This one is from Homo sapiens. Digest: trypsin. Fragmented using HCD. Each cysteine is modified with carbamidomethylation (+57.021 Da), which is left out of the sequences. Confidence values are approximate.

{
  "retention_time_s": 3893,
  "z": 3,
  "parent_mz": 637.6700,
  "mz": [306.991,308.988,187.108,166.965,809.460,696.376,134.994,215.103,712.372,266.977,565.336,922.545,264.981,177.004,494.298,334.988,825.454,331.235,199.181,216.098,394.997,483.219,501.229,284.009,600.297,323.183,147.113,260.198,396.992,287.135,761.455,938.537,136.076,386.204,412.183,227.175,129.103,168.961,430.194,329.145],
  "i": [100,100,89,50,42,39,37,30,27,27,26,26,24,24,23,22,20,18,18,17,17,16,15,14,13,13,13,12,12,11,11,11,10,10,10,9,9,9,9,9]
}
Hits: {"DVNTAVM[Oxidation]ELLIMAYALK": "fairly confident", "DVNTAVMELLIM[Oxidation]AYALK": "doubtful"}
Elemental formula: C85H143N19O26S2; Mass error: -0.6 ppm; Protein match: Phosphoribosyl pyrophosphate synthase-associated protein 1 (PRPSAP1, Q14558); Residues: 69-85; Precursor neutral mass: 1909.988 Da
Fragment matches (top candidate):
147.113 y1
260.198 y2
331.235 y3
494.298 y4
565.336 y5
696.376 y6
809.460 y7
922.545 y8
215.103 b2
329.145 b3
430.194 b4
501.229 b5
600.297 b6
129.103 y1-18
412.183 b4-18
483.219 b5-18
187.108 a2
199.181 internal LL-28
216.098 internal NT
227.175 internal LL
287.135 internal NTA
386.204 internal VNTA
136.076 imm(Y)